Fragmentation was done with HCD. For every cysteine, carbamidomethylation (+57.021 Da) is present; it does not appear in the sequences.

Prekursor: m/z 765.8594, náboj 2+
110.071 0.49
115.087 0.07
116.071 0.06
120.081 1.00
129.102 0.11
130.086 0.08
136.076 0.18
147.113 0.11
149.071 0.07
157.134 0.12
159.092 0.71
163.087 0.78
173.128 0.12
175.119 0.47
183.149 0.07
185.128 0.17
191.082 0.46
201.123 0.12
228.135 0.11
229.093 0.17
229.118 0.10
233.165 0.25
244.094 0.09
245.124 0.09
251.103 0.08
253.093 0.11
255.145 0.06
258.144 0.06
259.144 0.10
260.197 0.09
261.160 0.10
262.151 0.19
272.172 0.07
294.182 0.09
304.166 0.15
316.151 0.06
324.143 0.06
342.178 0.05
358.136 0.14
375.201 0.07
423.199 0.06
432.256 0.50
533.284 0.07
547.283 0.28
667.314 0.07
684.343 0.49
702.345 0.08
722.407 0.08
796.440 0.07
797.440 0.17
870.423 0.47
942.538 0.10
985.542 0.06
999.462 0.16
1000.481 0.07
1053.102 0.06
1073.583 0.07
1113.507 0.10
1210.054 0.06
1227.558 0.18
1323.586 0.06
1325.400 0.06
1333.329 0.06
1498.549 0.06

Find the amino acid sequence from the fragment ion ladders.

The neutral mass of the precursor (m/z 765.8594, 2+) is 1529.704 Da.

The y-ion series, read from the C-terminus, with a start of 19.018 (water plus a proton):
y1 175.119: +156.101 = R
y2 262.151: +87.032 = S
y4 432.256: +170.105 = a gap consistent with A + V, or G + L/I
y5 547.283: +115.027 = D
y6 684.343: +137.060 = H
y7 870.423: +186.080 = W
y8 999.462: +129.039 = E
y9 1113.507: +114.045 = N
y10 1227.558: +114.051 = N
Whole peptide (MH+) minus the last y ion: 303.15 = a gap consistent with F + R, or M(+15.99) + R

Here is the b series, read from the N-terminus and starting from a proton (1.007):
b1 191.082: +190.075 = F with the terminal +43.01
b2 304.166: +113.084 = L/I

From these steps alone: (+43.01)-FLNNEWHD{170.105}SR. I and L are not distinguished.

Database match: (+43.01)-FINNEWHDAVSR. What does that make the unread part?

170.105 Da is AV, whose residues add up to 170.106.
Its calculated mass is 1529.701 Da, and the precursor gives 1529.704.

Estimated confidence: secure
Ions assigned: 110.071 [H immonium] | 120.081 [F immonium] | 159.092 [W immonium] | 163.087 [a1+] | 175.119 [y1+] | 191.082 [b1+] | 228.135 [IN internal] | 229.093 [NN internal] | 244.094 [NE internal] | 245.124 [y2-NH3+] | 253.093 [HD internal] | 258.144 [AVS internal] | 262.151 [y2+] | 304.166 [b2+] | 324.143 [WH internal] | 342.178 [INN internal] | 358.136 [NNE internal] | 423.199 [HDAV internal] | 432.256 [y4+] | 547.283 [y5+] | 667.314 [y6-NH3+] | 684.343 [y6+] | 870.423 [y7+] | 999.462 [y8+] | 1113.507 [y9+] | 1227.558 [y10+]